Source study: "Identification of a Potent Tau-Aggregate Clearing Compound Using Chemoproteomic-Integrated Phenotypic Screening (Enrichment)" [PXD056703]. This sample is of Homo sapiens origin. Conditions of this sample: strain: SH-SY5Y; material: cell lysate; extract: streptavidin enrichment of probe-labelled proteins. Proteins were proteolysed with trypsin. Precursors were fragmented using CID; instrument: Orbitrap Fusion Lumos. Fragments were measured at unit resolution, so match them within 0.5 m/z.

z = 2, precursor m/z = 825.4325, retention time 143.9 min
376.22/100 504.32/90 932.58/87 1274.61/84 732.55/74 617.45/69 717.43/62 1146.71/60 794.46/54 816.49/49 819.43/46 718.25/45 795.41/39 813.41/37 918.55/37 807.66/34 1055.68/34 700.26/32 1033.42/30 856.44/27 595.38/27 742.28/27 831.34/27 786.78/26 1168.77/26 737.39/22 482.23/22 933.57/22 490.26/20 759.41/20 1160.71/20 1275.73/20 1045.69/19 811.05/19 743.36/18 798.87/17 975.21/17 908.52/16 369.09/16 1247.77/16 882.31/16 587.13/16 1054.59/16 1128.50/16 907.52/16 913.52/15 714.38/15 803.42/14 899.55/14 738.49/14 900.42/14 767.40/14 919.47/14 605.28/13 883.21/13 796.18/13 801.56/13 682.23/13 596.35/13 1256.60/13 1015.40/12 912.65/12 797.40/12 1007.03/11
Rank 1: SEWSDLLSDLQK(+229.16)
Match probability: 99%
Precursor error: -0.4 ppm; Matched intensity: 57%; Backbone bonds with an ion: 10 of 11; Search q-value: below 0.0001; Source protein: ATP-dependent 6-phosphofructokinase, muscle type (PFKM, P08237); Protein's organism: Homo sapiens
Peak labels:
* 376.22 = y1
* 490.26 = b4
* 504.32 = y2
* 587.13 = b5-H2O
* 605.28 = b5
* 617.45 = y3
* 700.26 = b6-H2O
* 717.43 = y10(2+)
* 732.55 = y4
* 803.42 = a7
* 813.41 = b7-H2O
* 816.49 = p-H2O(2+)
* 819.43 = y5
* 831.34 = b7
* 918.55 = b8
* 919.47 = b8 iso1
* 932.58 = y6
* 933.57 = y6 iso1
* 1015.40 = b9-H2O
* 1033.42 = b9
* 1045.69 = y7
* 1128.50 = b10-H2O
* 1160.71 = y8
* 1247.77 = y9
* 1256.60 = b11-H2O
* 1274.61 = b11
* 1275.73 = b11 iso1